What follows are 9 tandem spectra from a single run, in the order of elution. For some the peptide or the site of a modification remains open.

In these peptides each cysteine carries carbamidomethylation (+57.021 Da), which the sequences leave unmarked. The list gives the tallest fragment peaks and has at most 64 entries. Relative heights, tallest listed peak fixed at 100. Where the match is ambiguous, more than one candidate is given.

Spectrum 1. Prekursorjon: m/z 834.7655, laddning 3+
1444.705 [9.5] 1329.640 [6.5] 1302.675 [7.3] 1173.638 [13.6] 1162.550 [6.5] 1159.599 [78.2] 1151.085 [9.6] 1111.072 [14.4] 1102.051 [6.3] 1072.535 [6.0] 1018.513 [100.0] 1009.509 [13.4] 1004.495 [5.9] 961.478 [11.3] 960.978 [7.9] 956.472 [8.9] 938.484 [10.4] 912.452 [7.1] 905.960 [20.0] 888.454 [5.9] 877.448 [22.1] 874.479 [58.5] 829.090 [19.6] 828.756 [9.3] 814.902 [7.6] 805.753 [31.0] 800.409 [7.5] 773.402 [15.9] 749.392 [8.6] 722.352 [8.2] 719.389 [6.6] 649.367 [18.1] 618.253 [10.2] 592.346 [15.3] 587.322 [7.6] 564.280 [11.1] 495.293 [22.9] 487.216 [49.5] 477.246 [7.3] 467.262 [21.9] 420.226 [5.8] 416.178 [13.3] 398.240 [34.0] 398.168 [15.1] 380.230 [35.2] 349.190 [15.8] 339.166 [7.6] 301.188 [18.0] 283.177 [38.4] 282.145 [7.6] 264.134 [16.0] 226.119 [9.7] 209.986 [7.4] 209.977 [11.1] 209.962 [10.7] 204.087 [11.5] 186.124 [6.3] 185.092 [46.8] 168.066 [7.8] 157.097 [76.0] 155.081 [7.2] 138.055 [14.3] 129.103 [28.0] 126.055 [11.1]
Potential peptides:
  SPPGKPQGPPQ[Deamidated]QEGNKPQGPPPPGK	80%
  SPPGKPQGPPQQ[Deamidated]EGNKPQGPPPPGK	20%
Localization is not certain.
Neutral mass: 2501.275 Da
What each peak is (best match): 301.188 y(3); 398.240 y(4); 495.293 y(5); 592.346 y(6); 649.367 y(7); 874.479 y(9); 1173.638 y(12); 587.322 y(12)++; 1302.675 y(13); 877.448 y(17)++; 905.960 y(18)++; 1018.513 y(20)++; 1111.072 y(22)++; 1159.599 y(23)++; 773.402 y(23)+++; 805.753 y(24)+++; 185.092 b(2); 282.145 b(3); 339.166 b(4); 467.262 b(5); 749.392 b(8); 1072.535 b(11); 1329.640 b(13); 814.902 b(16)++; 1004.495 b(20)++; 129.103 y(1)-H2O; 186.124 y(2)-H2O; 283.177 y(3)-H2O; 380.230 y(4)-H2O; 960.978 y(19)-H2O++; 961.478 y(19)-NH3++; 1009.509 y(20)-H2O++; 1151.085 y(23)-NH3++; 264.134 b(3)-H2O; 157.097 a(2); 828.756 precursor-H2O+++; 829.090 precursor-NH3+++; 155.081 int PG; 226.119 int PQ; 349.190 int GPPP; 477.246 int PQGPP

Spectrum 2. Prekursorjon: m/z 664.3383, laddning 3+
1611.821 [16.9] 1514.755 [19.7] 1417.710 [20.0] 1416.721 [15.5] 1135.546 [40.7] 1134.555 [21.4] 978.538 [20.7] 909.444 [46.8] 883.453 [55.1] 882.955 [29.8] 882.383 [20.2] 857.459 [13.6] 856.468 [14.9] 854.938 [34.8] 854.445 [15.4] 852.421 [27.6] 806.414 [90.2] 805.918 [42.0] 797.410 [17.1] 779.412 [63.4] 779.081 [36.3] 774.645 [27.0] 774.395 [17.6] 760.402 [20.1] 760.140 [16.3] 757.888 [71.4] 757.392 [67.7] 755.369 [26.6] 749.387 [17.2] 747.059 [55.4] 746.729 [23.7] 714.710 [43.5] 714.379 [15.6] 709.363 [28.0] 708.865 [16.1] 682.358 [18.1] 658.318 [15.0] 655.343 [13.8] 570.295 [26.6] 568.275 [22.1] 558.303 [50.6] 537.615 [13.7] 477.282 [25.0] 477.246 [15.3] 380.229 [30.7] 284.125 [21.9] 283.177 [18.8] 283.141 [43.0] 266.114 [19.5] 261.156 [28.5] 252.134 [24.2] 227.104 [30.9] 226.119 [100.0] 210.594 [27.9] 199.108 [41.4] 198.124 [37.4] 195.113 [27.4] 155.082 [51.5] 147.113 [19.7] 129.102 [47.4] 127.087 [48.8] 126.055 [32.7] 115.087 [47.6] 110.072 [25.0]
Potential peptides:
  PQGPPPPGKPQ[Deamidated]GPPPQGDNK	98%
Modifications: deamidation on Q11
Neutral mass: 1989.993 Da
Order not shown by the fragments: P1-Q2, P7-K9, P10-Q11, P15-D18
What each peak is: 147.113 y(1); 261.156 y(2); 658.318 y(6); 755.369 y(7); 852.421 y(8); 909.444 y(9); 1135.546 y(11); 568.275 y(11)++; 1417.710 y(14); 709.363 y(14)++; 1514.755 y(15); 757.888 y(15)++; 1611.821 y(16); 806.414 y(16)++; 854.938 y(17)++; 883.453 y(18)++; 226.119 b(2); 283.141 b(3); 477.246 b(5); 856.468 b(9); 570.295 b(12)++; 129.102 y(1)-H2O; 797.410 y(16)-H2O++; 266.114 b(3)-NH3; 198.124 a(2); 127.087 int GP-CO; 155.082 int GP; 195.113 int PP; 199.108 int PQ[Deamidated]-CO; 227.104 int PQ[Deamidated]; 252.134 int GPP; 283.177 int PGK; 284.125 int PQ[Deamidated]G; 380.229 int PPGK; 477.282 int PPPGK

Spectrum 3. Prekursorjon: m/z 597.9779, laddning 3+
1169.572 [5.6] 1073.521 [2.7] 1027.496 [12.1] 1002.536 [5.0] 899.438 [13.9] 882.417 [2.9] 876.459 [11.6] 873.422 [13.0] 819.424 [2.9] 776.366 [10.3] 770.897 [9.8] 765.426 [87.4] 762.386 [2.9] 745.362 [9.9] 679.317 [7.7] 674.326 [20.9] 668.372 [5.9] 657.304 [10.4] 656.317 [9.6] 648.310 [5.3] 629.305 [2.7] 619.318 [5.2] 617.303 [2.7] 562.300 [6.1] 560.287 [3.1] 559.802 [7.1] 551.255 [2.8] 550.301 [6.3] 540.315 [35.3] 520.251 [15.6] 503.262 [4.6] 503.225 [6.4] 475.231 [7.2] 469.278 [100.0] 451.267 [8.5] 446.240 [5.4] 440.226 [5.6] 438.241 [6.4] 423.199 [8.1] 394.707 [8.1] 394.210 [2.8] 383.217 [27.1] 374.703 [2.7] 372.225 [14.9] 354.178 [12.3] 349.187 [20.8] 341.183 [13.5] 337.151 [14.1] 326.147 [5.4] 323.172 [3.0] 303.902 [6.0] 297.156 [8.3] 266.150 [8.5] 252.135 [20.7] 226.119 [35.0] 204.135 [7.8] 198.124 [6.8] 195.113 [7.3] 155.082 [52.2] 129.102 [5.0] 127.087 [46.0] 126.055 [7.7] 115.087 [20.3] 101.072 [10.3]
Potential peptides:
  HNSGARAAPGQPLPPHGK	60%
  something else	40%
Neutral mass: 1790.912 Da
What each peak is: 204.135 y(2); 438.241 y(4); 129.102 y(1)-H2O; 819.424 y(17)-NH3++; 423.199 b(9)-NH3++; 101.072 Imm-Q

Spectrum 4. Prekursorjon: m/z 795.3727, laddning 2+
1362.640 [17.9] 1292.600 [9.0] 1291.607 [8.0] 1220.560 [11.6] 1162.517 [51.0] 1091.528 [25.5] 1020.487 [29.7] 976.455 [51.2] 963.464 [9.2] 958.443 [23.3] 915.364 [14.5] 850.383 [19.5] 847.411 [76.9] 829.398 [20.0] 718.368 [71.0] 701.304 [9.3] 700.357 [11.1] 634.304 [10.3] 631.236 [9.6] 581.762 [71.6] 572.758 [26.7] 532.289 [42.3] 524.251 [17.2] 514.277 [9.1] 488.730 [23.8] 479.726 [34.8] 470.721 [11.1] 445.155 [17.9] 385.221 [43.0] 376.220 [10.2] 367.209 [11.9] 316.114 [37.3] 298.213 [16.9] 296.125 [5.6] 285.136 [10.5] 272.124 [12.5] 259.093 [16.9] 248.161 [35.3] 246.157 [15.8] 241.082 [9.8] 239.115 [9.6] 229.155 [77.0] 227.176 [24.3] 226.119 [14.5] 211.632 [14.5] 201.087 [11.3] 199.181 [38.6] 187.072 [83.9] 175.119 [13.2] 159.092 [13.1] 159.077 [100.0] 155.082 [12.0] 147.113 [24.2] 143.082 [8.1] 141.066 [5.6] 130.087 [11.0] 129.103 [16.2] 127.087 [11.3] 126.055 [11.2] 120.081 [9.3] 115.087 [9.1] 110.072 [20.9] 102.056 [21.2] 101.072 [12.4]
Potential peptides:
  N[Deamidated]RRDAEEWFHTK	85%
  NRRDAEEWFHTK selected as M+1	5%
The extra dalton could be deamidation or an isotope peak.
Modifications: deamidation on N1
Neutral mass: 1588.731 Da
Order not shown by the fragments: N1-R3
What each peak is (best match): 147.113 y(1); 248.161 y(2); 385.221 y(3); 532.289 y(4); 718.368 y(5); 847.411 y(6); 976.455 y(7); 488.730 y(7)++; 524.251 y(8)++; 1162.517 y(9); 581.762 y(9)++; 129.103 y(1)-H2O; 130.087 y(1)-NH3; 367.209 y(3)-H2O; 514.277 y(4)-H2O; 700.357 y(5)-H2O; 829.398 y(6)-H2O; 958.443 y(7)-H2O; 479.726 y(7)-H2O++; 572.758 y(9)-H2O++; 159.077 int DA-CO; 187.072 int DA; 201.087 int AE; 239.115 int HT; 241.082 int EE-H2O; 259.093 int EE; 285.136 int FH; 316.114 int DAE; 445.155 int DAEE; 102.056 Imm-E; 110.072 Imm-H; 120.081 Imm-F; 159.092 Imm-W
Looks chimeric with: LIAAEAGLSEEETQK, 2+, precursor 794.91. Ions: 227.176 b(2); 298.213 b(3); 376.220 y(3); 634.304 y(5); 850.383 y(7); 963.464 y(8); 1020.487 y(9); 1091.528 y(10); 1220.560 y(11); 1291.607 y(12); 1362.640 y(13)

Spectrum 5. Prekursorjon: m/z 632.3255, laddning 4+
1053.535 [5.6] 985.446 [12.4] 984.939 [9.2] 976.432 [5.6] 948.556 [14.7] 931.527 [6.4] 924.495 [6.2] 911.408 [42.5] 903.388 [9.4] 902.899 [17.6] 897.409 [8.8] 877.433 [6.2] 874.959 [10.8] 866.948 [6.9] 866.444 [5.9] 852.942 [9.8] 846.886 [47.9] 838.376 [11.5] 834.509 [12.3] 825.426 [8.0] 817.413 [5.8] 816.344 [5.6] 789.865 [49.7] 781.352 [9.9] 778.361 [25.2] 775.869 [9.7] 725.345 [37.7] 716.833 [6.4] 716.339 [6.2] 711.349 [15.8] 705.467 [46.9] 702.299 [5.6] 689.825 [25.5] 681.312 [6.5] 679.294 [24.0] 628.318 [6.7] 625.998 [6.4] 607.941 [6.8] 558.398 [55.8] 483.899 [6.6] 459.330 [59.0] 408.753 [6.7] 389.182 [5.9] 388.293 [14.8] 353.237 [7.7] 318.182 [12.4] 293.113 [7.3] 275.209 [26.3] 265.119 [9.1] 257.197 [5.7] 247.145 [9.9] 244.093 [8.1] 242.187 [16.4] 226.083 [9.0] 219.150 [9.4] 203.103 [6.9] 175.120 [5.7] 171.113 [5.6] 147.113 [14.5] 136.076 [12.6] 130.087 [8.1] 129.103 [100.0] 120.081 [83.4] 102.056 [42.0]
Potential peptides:
  KYEEEVVCRANAENEFVALKK	99%
Modifications: only the fixed ones
Neutral mass: 2525.273 Da
Order not shown by the fragments: K1-E3, C8-N11
What each peak is: 147.113 y(1); 275.209 y(2); 388.293 y(3); 459.330 y(4); 558.398 y(5); 705.467 y(6); 353.237 y(6)++; 834.509 y(7); 948.556 y(8); 825.426 y(14)++; 874.959 y(15)++; 924.495 y(16)++; 1053.535 y(18)++; 679.294 b(5); 778.361 b(6); 877.433 b(7); 689.825 b(11)++; 725.345 b(12)++; 483.899 b(12)+++; 789.865 b(13)++; 846.886 b(14)++; 911.408 b(15)++; 607.941 b(15)+++; 984.939 b(16)++; 129.103 y(1)-H2O; 130.087 y(1)-NH3; 257.197 y(2)-H2O; 408.753 y(7)-H2O++; 931.527 y(8)-NH3; 866.444 y(15)-NH3++; 681.312 b(11)-NH3++; 716.339 b(12)-H2O++; 716.833 b(12)-NH3++; 781.352 b(13)-NH3++; 838.376 b(14)-NH3++; 902.899 b(15)-NH3++; 976.432 b(16)-NH3++; 171.113 int VA; 219.150 int FV-CO; 226.083 int EN-H2O; 242.187 int LK; 244.093 int EN; 247.145 int FV; 265.119 int YE-CO; 293.113 int YE; 318.182 int FVA; 102.056 Imm-E; 120.081 Imm-F; 136.076 Imm-Y; 866.948 y(15)-NH3++ isotope; 985.446 b(16)++ isotope

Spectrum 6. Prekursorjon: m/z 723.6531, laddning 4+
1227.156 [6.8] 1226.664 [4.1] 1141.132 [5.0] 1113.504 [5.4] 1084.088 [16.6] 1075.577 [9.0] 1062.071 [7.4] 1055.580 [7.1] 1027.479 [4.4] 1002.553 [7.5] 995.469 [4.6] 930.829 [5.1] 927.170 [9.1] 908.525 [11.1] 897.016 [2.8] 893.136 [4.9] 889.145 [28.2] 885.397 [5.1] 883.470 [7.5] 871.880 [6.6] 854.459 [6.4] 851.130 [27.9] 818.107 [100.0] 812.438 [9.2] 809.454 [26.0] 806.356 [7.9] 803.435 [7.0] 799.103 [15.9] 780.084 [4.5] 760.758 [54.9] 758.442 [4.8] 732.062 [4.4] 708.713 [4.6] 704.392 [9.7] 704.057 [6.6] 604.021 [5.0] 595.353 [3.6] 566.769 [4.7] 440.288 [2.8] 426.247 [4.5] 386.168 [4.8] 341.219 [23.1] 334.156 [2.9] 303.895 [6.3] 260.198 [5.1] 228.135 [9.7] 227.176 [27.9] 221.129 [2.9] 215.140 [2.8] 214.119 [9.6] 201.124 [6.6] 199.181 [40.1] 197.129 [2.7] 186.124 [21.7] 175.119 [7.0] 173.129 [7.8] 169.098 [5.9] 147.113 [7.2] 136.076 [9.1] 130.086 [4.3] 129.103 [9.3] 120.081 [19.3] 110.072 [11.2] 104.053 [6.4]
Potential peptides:
  ILNVGDIGGNETVTLRQSFVPVRPGPR	90%
Modifications: none
Neutral mass: 2890.583 Da
Order not shown by the fragments: G9-E11, T12-R23, P24-P26
What each peak is: 175.119 y(1); 426.247 y(4); 604.021 y(16)+++; 1055.580 y(19)++; 704.057 y(19)+++; 1084.088 y(20)++; 760.758 y(21)+++; 799.103 y(22)+++; 1226.664 y(23)++; 818.107 y(23)+++; 851.130 y(24)+++; 889.145 y(25)+++; 227.176 b(2); 341.219 b(3); 440.288 b(4); 897.016 y(16)-NH3++; 1075.577 y(20)-NH3++; 199.181 a(2); 173.129 int TV-CO; 186.124 int NV-CO; 197.129 int VP; 201.124 int TV; 214.119 int NV; 215.140 int TL; 228.135 int LN; 386.168 int NVGD; 120.081 Imm-F; 704.392 y(19)+++ isotope; 1227.156 y(23)++ isotope

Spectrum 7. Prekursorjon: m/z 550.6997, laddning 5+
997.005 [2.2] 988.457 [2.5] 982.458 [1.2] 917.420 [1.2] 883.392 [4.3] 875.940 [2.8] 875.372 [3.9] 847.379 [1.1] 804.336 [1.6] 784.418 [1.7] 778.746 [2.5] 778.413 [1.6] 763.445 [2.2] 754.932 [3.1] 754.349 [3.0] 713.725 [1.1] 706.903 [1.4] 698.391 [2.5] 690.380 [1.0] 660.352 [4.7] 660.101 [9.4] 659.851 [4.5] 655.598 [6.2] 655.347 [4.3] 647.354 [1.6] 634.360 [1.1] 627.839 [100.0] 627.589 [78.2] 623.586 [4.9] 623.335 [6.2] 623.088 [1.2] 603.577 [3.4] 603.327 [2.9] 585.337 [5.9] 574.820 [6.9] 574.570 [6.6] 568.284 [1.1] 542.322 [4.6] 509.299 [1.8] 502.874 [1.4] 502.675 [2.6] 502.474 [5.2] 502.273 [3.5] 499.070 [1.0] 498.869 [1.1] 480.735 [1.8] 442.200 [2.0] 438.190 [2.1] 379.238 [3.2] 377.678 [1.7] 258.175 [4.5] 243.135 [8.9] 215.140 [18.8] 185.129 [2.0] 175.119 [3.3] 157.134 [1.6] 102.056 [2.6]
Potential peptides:
  IEPDRAQADEVLQLREELEALRR	90%
Modifications: none
Neutral mass: 2748.462 Da
Order not shown by the fragments: I1-E2, P3-R5, A6-Q7, A8-D9, Q13-E17, L18-E19, A20-R22
What each peak is: 175.119 y(1); 258.175 y(4)++; 379.238 y(6)++; 706.903 y(11)++; 763.445 y(12)++; 509.299 y(12)+++; 542.322 y(13)+++; 585.337 y(14)+++; 647.354 y(16)+++; 713.725 y(18)+++; 502.273 y(21)^5; 243.135 b(2); 997.005 b(17)++; 634.360 y(10)-NH3++; 698.391 y(11)-NH3++; 754.932 y(12)-NH3++; 215.140 a(2); 102.056 Imm-E; 502.474 y(21)^5 isotope; 502.675 y(21)^5 2nd isotope; 502.874 y(21)^5 3rd isotope

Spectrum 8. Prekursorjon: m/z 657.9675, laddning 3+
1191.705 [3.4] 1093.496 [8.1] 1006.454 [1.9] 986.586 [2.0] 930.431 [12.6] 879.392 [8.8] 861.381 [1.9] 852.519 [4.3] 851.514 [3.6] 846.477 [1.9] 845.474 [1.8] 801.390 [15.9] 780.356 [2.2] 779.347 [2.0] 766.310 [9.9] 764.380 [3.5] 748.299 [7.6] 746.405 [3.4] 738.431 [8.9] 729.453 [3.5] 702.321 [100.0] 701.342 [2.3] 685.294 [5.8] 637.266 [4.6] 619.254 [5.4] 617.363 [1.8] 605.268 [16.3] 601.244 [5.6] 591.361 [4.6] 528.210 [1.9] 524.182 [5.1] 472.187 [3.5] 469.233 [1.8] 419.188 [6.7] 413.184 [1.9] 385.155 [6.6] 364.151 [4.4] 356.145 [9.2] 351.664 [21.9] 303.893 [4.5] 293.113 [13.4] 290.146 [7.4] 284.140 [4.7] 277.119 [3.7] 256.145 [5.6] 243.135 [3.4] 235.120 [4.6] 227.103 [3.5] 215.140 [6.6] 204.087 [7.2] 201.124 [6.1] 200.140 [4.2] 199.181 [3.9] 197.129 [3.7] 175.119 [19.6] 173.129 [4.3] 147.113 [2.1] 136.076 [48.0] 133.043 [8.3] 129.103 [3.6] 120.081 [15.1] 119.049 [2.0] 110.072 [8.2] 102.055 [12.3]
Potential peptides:
  Q[Deamidated]LCSFEIYEVPWEDR	99%
Modifications: deamidation on Q1
Neutral mass: 1970.881 Da
Order not shown by the fragments: Q1-L2, C3-F5
What each peak is: 175.119 y(1); 290.146 y(2); 419.188 y(3); 605.268 y(4); 702.321 y(5); 351.664 y(5)++; 801.390 y(6); 930.431 y(7); 1093.496 y(8); 243.135 b(2); 637.266 b(5); 766.310 b(6); 879.392 b(7); 685.294 y(5)-NH3; 385.155 b(3)-H2O; 472.187 b(4)-H2O; 619.254 b(5)-H2O; 748.299 b(6)-H2O; 861.381 b(7)-H2O; 102.055 a(1); 215.140 a(2); 197.129 int VP; 256.145 int PW-CO; 277.119 int FE; 284.140 int PW; 293.113 int YE; 364.151 int SFE; 413.184 int PWE; 524.182 int CSFE; 528.210 int PWED; 120.081 Imm-F; 133.043 Imm-C(cam); 136.076 Imm-Y

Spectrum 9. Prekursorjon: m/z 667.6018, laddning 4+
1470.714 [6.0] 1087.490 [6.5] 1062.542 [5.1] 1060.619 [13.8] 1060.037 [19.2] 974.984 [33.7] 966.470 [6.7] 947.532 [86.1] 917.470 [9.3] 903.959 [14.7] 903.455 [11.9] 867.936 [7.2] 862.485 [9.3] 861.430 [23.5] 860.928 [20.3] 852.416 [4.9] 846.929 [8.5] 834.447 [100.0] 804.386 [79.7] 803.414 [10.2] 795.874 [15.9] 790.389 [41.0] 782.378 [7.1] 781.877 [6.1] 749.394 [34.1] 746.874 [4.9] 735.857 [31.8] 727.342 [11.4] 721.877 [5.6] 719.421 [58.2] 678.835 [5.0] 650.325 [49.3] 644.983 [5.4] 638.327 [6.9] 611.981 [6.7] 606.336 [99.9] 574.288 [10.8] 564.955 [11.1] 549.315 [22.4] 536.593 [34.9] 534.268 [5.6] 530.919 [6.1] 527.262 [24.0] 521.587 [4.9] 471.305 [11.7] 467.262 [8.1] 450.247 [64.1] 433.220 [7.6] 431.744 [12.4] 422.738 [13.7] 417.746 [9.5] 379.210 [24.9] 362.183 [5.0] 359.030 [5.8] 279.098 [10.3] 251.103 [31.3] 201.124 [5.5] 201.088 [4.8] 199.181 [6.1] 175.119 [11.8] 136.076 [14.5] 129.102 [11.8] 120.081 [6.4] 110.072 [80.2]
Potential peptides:
  DYVRSKIAEYMNHLIDIGVAGFR	99%
Modifications: none
Neutral mass: 2666.378 Da
Order not shown by the fragments: D1-Y2, V3-R4, S5-K6, G21-F22
What each peak is: 175.119 y(1); 379.210 y(3); 450.247 y(4); 549.315 y(5); 606.336 y(6); 719.421 y(7); 834.447 y(8); 947.532 y(9); 1060.619 y(10); 721.877 y(13)++; 803.414 y(14)++; 867.936 y(15)++; 903.455 y(16)++; 279.098 b(2); 534.268 b(4); 749.394 b(6); 862.485 b(7); 431.744 b(7)++; 467.262 b(8)++; 678.835 b(11)++; 1470.714 b(12); 735.857 b(12)++; 804.386 b(13)++; 536.593 b(13)+++; 860.928 b(14)++; 574.288 b(14)+++; 917.470 b(15)++; 611.981 b(15)+++; 974.984 b(16)++; 650.325 b(16)+++; 1060.037 b(18)++; 362.183 y(3)-NH3; 433.220 y(4)-NH3; 422.738 b(7)-H2O++; 727.342 b(12)-NH3++; 795.874 b(13)-NH3++; 852.416 b(14)-NH3++; 966.470 b(16)-NH3++; 251.103 a(2); 201.088 int AE; 471.305 int VRSK; 110.072 Imm-H; 120.081 Imm-F; 136.076 Imm-Y; 861.430 b(14)++ isotope; 903.959 y(16)++ isotope

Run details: Taxon: Homo sapiens. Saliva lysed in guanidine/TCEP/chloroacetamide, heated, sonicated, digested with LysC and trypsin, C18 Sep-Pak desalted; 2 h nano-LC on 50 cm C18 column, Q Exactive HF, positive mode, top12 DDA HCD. Sample conditions: material: stimulated saliva; extract: LysC and trypsin digest; method: nano-LC C18 reversed phase, Q Exactive HF, top12 DDA HCD. Enzyme: trypsin. Fragmented using HCD.